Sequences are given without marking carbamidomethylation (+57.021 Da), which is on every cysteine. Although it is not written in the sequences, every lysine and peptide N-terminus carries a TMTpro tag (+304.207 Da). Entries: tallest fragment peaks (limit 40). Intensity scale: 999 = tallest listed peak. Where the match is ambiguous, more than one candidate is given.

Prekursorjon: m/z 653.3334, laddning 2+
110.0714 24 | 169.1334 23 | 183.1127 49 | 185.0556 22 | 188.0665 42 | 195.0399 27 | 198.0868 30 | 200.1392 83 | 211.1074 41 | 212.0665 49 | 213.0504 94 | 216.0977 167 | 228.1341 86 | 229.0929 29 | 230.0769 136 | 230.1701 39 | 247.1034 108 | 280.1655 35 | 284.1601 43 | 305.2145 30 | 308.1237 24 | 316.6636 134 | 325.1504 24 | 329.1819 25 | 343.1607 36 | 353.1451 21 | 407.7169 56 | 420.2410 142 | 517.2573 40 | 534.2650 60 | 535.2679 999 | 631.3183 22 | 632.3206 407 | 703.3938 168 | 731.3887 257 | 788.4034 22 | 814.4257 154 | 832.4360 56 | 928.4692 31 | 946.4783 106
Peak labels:
247.1034	y2 +NN
420.2410	b1 +D
535.2679	b2 +D
632.3206	b3 +P
731.3887	b4 +V
832.4360	b5 +T
946.4783	b6 +N
229.0929	y2-H2O
230.0769	y2-NH3
343.1607	y3-NH3
517.2573	b2-H2O
814.4257	b5-H2O
928.4692	b6-H2O
703.3938	a4
198.0868	TN-H2O internal
200.1392	NL-CO internal
216.0977	TN internal
228.1341	NL internal
329.1819	TNL internal
305.2145	tag ion
Putative IDs: {"DDPVTNLNN": 0.99}
Modifications: only the fixed ones; Theoretical neutral mass: 1304.6533 Da; Error: -0.8 ppm; Explained intensity: 78%; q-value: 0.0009; Protein match: Alpha-actinin-4 (ACTN4, O43707); Measured neutral mass: 1304.652 Da; Termini: one end was not made by the enzyme

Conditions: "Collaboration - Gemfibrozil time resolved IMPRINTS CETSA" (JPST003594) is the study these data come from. The sample was prepared from Homo sapiens. Recorded for this sample: strain: PC3; fraction: 18. The proteins had been digested by trypsin. The fragmentation method was HCD, and the measurements were made on Q Exactive.